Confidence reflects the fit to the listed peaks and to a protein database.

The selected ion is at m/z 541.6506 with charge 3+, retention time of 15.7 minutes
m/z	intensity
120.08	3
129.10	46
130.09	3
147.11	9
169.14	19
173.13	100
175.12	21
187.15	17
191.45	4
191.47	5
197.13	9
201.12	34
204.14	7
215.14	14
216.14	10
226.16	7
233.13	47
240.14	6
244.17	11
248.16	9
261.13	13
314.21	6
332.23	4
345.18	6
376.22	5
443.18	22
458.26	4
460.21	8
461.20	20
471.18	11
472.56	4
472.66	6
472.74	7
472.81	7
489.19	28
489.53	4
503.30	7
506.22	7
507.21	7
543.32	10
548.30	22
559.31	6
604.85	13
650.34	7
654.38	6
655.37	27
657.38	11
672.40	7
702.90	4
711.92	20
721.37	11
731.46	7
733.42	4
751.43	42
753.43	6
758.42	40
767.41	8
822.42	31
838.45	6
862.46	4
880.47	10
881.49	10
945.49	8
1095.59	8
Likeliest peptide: SILTLSKEPGHQKGK
Estimated probability: 0.99
Modified residues: none | Precursor error: +9.1 ppm | Matched intensity: 43% | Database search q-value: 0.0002 | From protein: Structure-specific endonuclease subunit SLX4 (SLX4, Q8IY92) | Position in protein: 1087-1101 | Organism: Homo sapiens
Fragment assignments:
173.13 a2
129.10 y1-H2O
751.43 y7
201.12 b2
655.37 y12²⁺
548.30 y10²⁺
711.92 y13²⁺
604.85 y11²⁺
880.47 y8
147.11 y1
1095.59 y10
204.14 y2
345.18 SKE internal
314.21 b3
654.38 y6
376.22 y7²⁺
862.46 y8-H2O
702.90 y13-H2O²⁺
458.26 LSKE internal
332.23 y3
130.09 y1-NH3
Likely also present: M(ox)ITAM(ox)NTIR/2 at m/z 541.78, with y1 175.12, b2 261.13, y4 503.30, y5 650.34, y6 721.37, y7 822.42

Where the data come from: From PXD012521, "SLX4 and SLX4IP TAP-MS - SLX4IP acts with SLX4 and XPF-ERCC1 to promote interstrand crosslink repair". Origin (species): Homo sapiens. Sample details: strain: HEK293T; material: cells; treatment: untreated; extract: tandem affinity purification (streptavidin and S-protein beads). The proteins underwent trypsin digestion. Run on Q Exactive, fragmented with HCD.